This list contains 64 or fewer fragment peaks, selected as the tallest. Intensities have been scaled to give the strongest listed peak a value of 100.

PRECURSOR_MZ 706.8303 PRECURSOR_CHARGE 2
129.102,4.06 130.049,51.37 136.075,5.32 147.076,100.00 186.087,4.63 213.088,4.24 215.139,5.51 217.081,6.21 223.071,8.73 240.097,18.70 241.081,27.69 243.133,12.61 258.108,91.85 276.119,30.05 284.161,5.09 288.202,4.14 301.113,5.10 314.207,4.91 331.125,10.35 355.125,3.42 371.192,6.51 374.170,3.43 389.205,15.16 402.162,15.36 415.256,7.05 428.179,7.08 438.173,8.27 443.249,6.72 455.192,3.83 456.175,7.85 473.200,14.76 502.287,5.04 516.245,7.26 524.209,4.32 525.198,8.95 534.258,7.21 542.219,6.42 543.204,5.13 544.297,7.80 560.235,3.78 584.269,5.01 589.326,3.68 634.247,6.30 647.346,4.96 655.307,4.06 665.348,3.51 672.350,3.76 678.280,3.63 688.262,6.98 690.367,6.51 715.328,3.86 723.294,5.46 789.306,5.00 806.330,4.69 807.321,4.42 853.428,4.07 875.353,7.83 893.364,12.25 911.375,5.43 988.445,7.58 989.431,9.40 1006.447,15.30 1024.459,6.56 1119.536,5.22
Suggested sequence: TDNAASYTSLLEQ (99%)
Mods: none | Formula: C59H93N15O25 | Precursor mass error: -0.5 ppm | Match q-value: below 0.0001 | Taxon: Enterocloster hominis | Order not fixed by the main ion series: T1-D2
Peaks accounted for:
ion	m/z
y1-NH3	130.049
immonium Y	136.075
y1	147.076
NA internal	186.087
LE-CO internal	215.139
b2	217.081
LE internal	243.133
y2-H2O	258.108
y2	276.119
DNA internal	301.113
SLL internal	314.207
b3	331.125
y3-H2O	371.192
a4	374.170
y3	389.205
b4	402.162
TSLL internal	415.256
SLLE internal	443.249
b5-H2O	455.192
b5-NH3	456.175
b5	473.200
y4	502.287
b6-H2O	542.219
b6-NH3	543.204
b6	560.235
y5	589.326
y6-H2O	672.350
y6	690.367
b7	723.294
b8-H2O	806.330
b8-NH3	807.321
y7	853.428
b9-H2O	893.364
b9	911.375
b10-H2O	1006.447
b10	1024.459
b11-H2O	1119.536

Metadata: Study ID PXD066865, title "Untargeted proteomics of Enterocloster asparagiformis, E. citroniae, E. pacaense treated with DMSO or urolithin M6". Proteolysis was carried out with trypsin. The peptides were measured on Orbitrap Fusion.